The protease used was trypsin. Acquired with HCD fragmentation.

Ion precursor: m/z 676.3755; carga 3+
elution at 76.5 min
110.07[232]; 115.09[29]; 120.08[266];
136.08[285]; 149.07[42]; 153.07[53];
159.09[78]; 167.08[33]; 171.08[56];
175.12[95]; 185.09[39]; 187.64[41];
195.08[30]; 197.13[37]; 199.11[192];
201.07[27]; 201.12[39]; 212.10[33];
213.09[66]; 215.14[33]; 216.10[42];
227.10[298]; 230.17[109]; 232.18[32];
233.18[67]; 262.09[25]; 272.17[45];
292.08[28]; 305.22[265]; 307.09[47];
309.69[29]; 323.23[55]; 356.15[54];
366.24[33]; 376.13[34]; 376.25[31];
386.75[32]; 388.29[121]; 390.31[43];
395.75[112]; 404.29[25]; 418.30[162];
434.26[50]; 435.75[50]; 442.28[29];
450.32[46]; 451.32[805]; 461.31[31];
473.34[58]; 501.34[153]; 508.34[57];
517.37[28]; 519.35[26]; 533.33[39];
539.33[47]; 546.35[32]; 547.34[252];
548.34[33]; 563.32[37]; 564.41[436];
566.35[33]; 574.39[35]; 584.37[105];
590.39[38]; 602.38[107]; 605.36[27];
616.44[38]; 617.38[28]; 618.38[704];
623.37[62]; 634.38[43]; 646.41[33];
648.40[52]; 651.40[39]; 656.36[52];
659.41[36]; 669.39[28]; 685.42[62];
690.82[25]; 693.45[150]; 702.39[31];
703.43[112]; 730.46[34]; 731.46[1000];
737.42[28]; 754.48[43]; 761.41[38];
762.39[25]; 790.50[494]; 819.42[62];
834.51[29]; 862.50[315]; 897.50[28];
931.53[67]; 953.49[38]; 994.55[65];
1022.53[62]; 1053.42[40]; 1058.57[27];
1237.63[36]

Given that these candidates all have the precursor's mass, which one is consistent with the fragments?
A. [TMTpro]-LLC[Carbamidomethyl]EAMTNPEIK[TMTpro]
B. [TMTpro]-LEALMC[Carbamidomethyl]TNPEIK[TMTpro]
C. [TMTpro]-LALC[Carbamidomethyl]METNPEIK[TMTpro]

B

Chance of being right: 0.99
Peak identities: b4 (731.46); y1 (451.32); b3 (618.38); y4 (790.50); y2 (564.41); b5 (862.50); int. PE (227.10); intact tag (305.22); b2 (547.34); int. PE-CO (199.11); b1 (418.30); y3 (693.45); y4^2 (395.75); a6 (994.55); b6 (1022.53); a1 (390.31); int. TN (216.10); a3 (590.39); b8 (1237.63); int. C[Carbamidomethyl]TN (376.13); int. NP (212.10); y4-H2O^2 (386.75); a5 (834.51); int. MC[Carbamidomethyl] (292.08); a2 (519.35); int. C[Carbamidomethyl]T (262.09)